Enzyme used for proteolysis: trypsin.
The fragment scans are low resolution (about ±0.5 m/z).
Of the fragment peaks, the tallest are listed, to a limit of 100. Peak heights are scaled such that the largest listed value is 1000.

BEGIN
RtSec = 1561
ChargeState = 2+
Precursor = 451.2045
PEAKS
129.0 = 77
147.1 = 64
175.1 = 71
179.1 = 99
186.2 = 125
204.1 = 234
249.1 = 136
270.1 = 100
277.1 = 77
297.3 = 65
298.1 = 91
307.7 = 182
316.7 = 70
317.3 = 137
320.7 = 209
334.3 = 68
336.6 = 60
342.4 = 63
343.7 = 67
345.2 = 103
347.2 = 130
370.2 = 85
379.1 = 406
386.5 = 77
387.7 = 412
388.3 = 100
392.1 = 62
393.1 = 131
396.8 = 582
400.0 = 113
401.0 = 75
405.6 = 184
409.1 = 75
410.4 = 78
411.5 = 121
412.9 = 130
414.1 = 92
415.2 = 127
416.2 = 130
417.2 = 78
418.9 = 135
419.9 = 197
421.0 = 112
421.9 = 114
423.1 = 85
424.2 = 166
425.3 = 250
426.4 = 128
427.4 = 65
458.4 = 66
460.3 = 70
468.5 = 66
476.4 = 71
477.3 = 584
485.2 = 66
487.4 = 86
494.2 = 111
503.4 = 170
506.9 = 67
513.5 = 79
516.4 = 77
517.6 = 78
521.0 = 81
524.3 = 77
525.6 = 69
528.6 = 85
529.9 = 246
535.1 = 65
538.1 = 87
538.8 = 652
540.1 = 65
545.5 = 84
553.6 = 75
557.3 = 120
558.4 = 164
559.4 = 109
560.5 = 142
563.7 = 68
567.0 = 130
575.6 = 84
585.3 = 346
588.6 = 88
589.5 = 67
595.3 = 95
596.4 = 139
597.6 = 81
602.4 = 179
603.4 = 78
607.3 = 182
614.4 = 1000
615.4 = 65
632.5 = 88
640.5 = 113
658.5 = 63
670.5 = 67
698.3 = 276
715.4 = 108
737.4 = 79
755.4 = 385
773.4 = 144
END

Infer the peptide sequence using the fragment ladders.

At charge 2+, a precursor m/z of 451.2045 gives a neutral mass of 900.394 Da.

y ions in order from the C-terminus, measured from water plus a proton (19.018):
y2 204.1: +185.1 = a gap consistent with A + N, or G + K/Q
y3 317.3: +113.2 = L/I
y4 477.3: +160.0 = C(+57.02)
y5 614.4: +137.1 = H
Going from the last y ion to the whole peptide (MH+): 287.0 = a gap consistent with M + R, or T + W

From the N-terminus, the b series, with one proton (1.007) as its origin:
b? 425.3: +424.3 = unidentified residues
b? 585.3: +160.0 = C(+57.02)
b? 698.3: +113.0 = L/I
b? 755.4: +57.1 = G
Gap from the last b ion to MH+ - H2O: 128.0 = K/Q

These steps get as far as [287.0]HC[+57.0215]LG(K/Q), leaving the gaps open. Any L could be I.

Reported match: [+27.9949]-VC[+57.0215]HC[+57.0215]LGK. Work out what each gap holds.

287.0 = [+27.9949]-VC[+57.0215] (calculated 287.094)
Total: 900.395 Da calculated, 900.394 Da from the precursor.

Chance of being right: 0.85
Interpreted peaks:
ion	m/z
y2 +GK	204.1
y3 +L	317.3
y4 +C[+57.0215]	477.3
y5 +H	614.4
y5²⁺	307.7
y6²⁺ +C[+57.0215]	387.7
b3 +[+27.9949]-VC[+57.0215]H	425.3
b4 +C[+57.0215]	585.3
b5 +L	698.3
b6 +G	755.4
y2-H2O	186.2
y4-NH3	460.3
b2-H2O	270.1
b6-H2O	737.4
y5 isotope	615.4